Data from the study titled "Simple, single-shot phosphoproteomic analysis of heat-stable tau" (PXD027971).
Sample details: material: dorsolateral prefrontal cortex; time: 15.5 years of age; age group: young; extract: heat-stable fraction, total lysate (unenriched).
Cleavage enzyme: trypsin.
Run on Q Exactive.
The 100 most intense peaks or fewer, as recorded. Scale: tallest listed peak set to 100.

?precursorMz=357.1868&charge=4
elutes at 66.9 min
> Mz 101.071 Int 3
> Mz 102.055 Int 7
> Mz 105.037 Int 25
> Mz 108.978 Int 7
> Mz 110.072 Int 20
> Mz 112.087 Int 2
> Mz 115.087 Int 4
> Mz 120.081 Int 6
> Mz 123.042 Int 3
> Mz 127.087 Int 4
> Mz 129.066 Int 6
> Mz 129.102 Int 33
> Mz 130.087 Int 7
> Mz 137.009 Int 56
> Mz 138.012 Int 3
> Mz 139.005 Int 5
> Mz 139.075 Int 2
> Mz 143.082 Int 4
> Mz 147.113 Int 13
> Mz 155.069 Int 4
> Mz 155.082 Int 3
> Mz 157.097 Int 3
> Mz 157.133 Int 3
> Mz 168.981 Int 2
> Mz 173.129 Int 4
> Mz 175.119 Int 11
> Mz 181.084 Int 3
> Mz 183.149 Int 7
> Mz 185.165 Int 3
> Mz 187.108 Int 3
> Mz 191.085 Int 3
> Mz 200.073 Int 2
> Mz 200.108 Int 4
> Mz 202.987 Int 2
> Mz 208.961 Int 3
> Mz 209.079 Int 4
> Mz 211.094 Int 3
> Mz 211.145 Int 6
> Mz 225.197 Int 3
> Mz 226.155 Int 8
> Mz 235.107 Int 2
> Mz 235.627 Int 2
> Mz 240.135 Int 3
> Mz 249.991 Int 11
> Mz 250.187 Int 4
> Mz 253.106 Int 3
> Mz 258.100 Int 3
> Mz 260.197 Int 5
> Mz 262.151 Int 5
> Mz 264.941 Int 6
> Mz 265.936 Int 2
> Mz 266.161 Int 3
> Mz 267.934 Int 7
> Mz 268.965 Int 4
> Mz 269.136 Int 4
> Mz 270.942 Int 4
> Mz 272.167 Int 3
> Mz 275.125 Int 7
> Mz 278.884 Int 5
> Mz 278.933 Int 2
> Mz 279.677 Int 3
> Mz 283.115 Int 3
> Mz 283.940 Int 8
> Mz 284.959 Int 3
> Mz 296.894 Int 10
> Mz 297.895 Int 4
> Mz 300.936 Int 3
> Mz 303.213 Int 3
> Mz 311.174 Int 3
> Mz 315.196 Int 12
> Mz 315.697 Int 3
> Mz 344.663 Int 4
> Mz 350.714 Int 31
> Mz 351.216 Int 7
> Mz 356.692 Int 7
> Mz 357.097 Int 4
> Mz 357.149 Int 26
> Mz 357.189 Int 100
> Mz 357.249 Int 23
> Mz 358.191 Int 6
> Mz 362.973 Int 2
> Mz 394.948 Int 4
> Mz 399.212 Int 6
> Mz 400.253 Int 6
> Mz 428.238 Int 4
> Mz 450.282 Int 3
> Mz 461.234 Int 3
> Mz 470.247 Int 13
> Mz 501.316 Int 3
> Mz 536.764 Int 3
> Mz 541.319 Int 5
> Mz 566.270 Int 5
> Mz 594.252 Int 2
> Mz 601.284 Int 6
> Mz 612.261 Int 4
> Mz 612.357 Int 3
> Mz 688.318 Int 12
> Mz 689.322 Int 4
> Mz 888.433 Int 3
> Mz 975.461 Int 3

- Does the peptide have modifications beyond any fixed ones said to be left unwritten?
  No, there is none to report.

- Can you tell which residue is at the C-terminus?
  Arginine, written R.

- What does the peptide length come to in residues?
  Residue count: 14.

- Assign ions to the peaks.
    175.119 y(1)
  262.151 y(2)
  399.212 y(3)
  200.108 y(3)++
  470.247 y(4)
  235.627 y(4)++
  601.284 y(5)
  688.318 y(6)
  344.663 y(6)++
  888.433 y(8)
  975.461 y(9)
  536.764 y(10)++
  129.066 b(2)
  101.071 a(2)
  357.189 p++++
  110.072 imm(H)
  112.087 imm(R-NH3)
  689.322 y(6) isotope

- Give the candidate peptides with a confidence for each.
  AGPKPSSLSMAHSR (prob. 0.99)

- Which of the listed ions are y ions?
  y1, y2, y3, y4, y5, y6, y8, y9 and y10.